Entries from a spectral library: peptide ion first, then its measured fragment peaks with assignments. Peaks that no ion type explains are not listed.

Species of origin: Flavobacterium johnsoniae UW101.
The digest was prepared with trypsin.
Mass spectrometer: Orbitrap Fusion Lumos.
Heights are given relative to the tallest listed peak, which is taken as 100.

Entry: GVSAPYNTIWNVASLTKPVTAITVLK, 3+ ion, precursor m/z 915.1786
- 157.096 (30%) b2
- 159.091 (9%) imm. W
- 183.112 (7%) internal SL-H2O
- 201.122 (15%) internal SL
- 226.118 (100%) b3-H2O
- 230.148 (14%) internal TK
- 233.128 (48%) internal PY-CO
- 244.128 (37%) b3
- 260.195 (24%) y2
- 261.123 (18%) internal PY
- 297.155 (25%) b4-H2O
- 311.170 (8%) internal NTI-H2O
- 329.181 (11%) internal NTI
- 332.160 (9%) internal APY
- 369.212 (29%) internal PVTA
- 375.165 (24%) internal PYN
- 460.310 (20%) y4
- 476.212 (39%) internal PYNT
- 482.294 (12%) internal PVTAI
- 921.043 (17%) y17²⁺
- 941.598 (77%) y9
- 1069.687 (15%) y10
- 1170.739 (29%) y11
- 1283.822 (13%) y12
- 1370.853 (27%) y13
- 1441.889 (32%) y14
- 1654.987 (18%) y16
Est. probability: 99%

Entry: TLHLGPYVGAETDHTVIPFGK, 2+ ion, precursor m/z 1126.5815
- 186.123 (4%) y2-H2O
- 204.133 (24%) y2
- 217.132 (12%) internal PF-CO
- 223.154 (9%) internal LH-CO
- 245.127 (7%) internal PF
- 251.149 (18%) internal LH
- 302.149 (8%) internal PFG
- 308.171 (7%) internal HLG
- 334.186 (13%) b3-H2O
- 351.201 (19%) y3
- 352.196 (100%) b3
- 430.243 (8%) y4-H2O
- 437.285 (6%) a4
- 448.254 (94%) y4
- 465.280 (17%) b4
- 494.306 (4%) a5
- 522.301 (15%) b5
- 561.336 (13%) y5
- 746.361 (4%) b14²⁺
- 782.415 (6%) b7
- 787.880 (7%) b15-H2O²⁺
- 796.885 (8%) b15²⁺
- 853.489 (4%) a8
- 881.483 (10%) b8
- 898.509 (8%) y8
- 1138.582 (4%) b11
- 1354.656 (14%) b13
- 1371.681 (7%) y13
- 1453.722 (7%) y14-NH3
- 1574.750 (5%) b15-H2O
- 1592.764 (5%) b15
- 1673.815 (4%) b16-H2O
- 1691.826 (8%) b16
- 1730.862 (6%) y16
- 1787.885 (10%) y17
- 1804.909 (8%) b17
Est. probability: 99%

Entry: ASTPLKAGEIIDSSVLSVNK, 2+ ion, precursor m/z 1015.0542
- 159.075 (22%) b2
- 242.112 (30%) b3-H2O
- 244.128 (33%) y2-NH3
- 261.155 (100%) y2
- 360.223 (33%) y3
- 447.254 (83%) y4
- 560.337 (56%) y5
- 669.389 (26%) b7
- 833.470 (35%) y8
- 855.448 (29%) b9
- 968.534 (38%) b10
- 1061.573 (22%) y10
- 1360.725 (38%) y13
- 1431.766 (43%) y14
Est. probability: 99%